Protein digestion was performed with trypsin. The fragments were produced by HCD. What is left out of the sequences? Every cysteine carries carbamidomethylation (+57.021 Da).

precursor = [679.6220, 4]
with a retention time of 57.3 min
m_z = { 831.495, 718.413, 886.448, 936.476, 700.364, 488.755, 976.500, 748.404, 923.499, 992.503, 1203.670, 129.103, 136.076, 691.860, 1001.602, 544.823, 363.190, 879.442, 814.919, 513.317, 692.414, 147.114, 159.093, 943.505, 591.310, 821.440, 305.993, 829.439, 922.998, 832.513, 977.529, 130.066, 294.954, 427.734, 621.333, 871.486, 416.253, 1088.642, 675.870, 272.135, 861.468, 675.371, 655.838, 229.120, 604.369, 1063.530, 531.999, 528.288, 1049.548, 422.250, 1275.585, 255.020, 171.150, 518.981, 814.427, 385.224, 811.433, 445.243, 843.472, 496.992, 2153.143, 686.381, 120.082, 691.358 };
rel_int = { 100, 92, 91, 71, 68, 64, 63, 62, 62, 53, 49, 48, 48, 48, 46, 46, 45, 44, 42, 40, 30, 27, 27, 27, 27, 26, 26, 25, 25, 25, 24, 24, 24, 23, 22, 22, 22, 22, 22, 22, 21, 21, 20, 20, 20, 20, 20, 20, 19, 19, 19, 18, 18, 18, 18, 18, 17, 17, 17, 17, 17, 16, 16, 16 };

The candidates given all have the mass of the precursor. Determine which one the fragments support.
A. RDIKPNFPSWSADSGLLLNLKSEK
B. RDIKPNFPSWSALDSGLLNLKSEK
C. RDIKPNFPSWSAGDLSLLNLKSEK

Select B (RDIKPNFPSWSALDSGLLNLKSEK). Counting the matched b and y ions gives 15 for A, 20 for B and 15 for C.

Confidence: 0.99
Ion assignments:
immonium F	120.082
y1-H2O	129.103
y2-NH3++	130.066
y1	147.114
immonium W	159.093
internal DI	229.120
b2	272.135
y3	363.190
b3	385.224
y7++	416.253
b7-NH3++	427.734
b4	513.317
b9++	528.288
y10++	544.823
y5	604.369
b10++	621.333
b11-H2O++	655.838
prec-NH3++++	675.371
b12-H2O++	691.358
b12++	700.364
y6	718.413
b14++	814.427
y7	831.495
b7	871.486
b16++	886.448
y17++	922.998
y9	1001.602
y10	1088.642
y11	1203.670